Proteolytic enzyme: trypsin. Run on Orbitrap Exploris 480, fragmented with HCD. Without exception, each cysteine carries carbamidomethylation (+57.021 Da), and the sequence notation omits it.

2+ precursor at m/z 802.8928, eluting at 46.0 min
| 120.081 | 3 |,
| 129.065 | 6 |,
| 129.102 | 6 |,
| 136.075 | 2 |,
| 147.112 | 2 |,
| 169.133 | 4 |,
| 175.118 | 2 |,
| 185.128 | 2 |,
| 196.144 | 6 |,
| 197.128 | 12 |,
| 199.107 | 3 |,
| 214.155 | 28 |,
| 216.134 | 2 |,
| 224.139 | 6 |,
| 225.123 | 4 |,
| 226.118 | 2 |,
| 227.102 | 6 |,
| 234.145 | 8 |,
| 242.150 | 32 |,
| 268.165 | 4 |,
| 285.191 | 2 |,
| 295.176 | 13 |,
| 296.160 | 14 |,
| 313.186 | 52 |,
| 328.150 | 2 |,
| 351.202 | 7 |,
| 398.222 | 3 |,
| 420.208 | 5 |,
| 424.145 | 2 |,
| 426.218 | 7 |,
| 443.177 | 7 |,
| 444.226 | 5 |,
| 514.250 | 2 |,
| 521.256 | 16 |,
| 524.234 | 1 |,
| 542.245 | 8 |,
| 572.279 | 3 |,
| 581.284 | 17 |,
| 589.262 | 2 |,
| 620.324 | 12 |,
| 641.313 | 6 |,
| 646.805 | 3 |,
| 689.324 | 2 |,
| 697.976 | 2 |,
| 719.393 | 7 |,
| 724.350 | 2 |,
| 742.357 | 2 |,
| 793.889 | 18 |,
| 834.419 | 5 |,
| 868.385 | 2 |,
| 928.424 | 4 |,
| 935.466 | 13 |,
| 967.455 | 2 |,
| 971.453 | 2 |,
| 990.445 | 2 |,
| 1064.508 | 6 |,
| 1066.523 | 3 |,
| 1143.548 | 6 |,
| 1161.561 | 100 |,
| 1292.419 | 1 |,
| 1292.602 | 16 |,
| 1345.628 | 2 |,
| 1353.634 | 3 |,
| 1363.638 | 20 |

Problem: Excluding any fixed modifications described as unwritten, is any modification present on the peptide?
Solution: No modification to report.

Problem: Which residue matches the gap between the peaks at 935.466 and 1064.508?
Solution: Delta = 129.042; match: glutamate (E) (residue mass 129.043).

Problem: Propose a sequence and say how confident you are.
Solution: QLAMPETDVVTGESK
Estimated confidence: very high
Other possibilities: none found

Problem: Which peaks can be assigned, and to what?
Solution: y11 at 1161.561; b3 at 313.186; b2 at 242.150; a2 at 214.155; y13 at 1363.638; prec-H2O^2 at 793.889; y11^2 at 581.284; y5 at 521.256; y12 at 1292.602; b3-NH3 at 296.160; b3-H2O at 295.176; y9 at 935.466; y6 at 620.324; internal-PETDV at 542.245; y2 at 234.145; y7 at 719.393; b4-H2O at 426.218; internal-PETD at 443.177; b2-H2O at 224.139; y1-H2O at 129.102; y10 at 1064.508; internal-PETDVV at 641.313; y11-H2O at 1143.548; internal-PE at 227.102; y4 at 420.208; b4 at 444.226; y8 at 834.419; b2-NH3 at 225.123; y12^2 at 646.805; internal-PE-CO at 199.107; y11-H2O^2 at 572.279; b13-H2O at 1353.634; b10-H2O at 1066.523; internal-PET at 328.150; b9-H2O at 967.455; a3 at 285.191; y2-H2O at 216.134; b8-H2O at 868.385; y1 at 147.112; y13-H2O at 1345.628; internal-LA at 185.128

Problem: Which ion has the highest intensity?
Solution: Assignment for m/z 1161.561: y11, i.e. the last 11 residues (PETDVVTGESK), charge 1+.

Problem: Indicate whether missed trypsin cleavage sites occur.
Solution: Zero.